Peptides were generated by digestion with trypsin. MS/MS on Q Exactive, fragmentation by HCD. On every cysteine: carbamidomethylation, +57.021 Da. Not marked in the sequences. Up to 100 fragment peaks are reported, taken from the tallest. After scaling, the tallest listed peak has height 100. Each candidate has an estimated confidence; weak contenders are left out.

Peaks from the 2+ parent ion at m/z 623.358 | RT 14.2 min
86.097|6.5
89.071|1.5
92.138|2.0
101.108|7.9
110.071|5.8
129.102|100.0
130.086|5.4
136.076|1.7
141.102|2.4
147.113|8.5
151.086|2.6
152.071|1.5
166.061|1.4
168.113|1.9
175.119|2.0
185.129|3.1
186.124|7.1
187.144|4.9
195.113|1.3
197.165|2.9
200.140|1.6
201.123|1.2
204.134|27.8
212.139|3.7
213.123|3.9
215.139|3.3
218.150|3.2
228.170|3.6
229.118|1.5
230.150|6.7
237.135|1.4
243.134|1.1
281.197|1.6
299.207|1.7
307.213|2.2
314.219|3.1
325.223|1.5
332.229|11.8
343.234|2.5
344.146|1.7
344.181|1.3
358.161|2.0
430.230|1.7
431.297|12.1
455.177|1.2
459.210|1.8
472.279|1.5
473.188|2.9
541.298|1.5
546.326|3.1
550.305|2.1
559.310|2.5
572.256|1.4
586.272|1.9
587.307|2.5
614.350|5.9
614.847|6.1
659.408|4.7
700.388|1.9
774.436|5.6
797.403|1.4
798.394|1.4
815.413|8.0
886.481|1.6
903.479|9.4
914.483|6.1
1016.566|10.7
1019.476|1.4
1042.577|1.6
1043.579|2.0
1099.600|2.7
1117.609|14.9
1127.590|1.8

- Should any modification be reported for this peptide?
  No modification to report.

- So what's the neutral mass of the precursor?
  1244.701 Da, obtained as 2 × (m/z − 1.00728).

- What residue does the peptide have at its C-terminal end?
  K = lysine.

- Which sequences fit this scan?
  KTIEDIDVKGK (near certain)

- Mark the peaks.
  - y1 +K, 147.113
- y2 +G, 204.134
- y3 +K, 332.229
- y4 +V, 431.297
- y5 +D, 546.326
- y6 +I, 659.408
- y7 +D, 774.436
- y8 +E, 903.479
- y9 +I, 1016.566
- y10 +T, 1117.609
- y10++, 559.310
- b2 +KT, 230.150
- b3 +I, 343.234
- b4 +E, 472.279
- b5 +D, 587.307
- b6 +I, 700.388
- b7 +D, 815.413
- b8 +V, 914.483
- b9 +K, 1042.577
- b10 +G, 1099.600
- b10++, 550.305
- y1-H2O, 129.102
- y1-NH3, 130.086
- y2-H2O, 186.124
- y3-H2O, 314.219
- b2-H2O, 212.139
- b2-NH3, 213.123
- b3-H2O, 325.223
- b7-H2O, 797.403
- b7-NH3, 798.394
- b10-H2O++, 541.298
- a1, 101.108
- precursor-H2O++, 614.350
- precursor-NH3++, 614.847
- int(TI-CO), 187.144
- int(DI-CO), 201.123
- int(TI), 215.139
- int(VK), 228.170
- int(DI), 229.118
- int(IE), 243.134
- int(DID), 344.146
- int(TIE), 344.181
- int(IED), 358.161
- int(TIED), 459.210
- int(EDID), 473.188
- imm(L/I), 86.097
- b9 M+1, 1043.579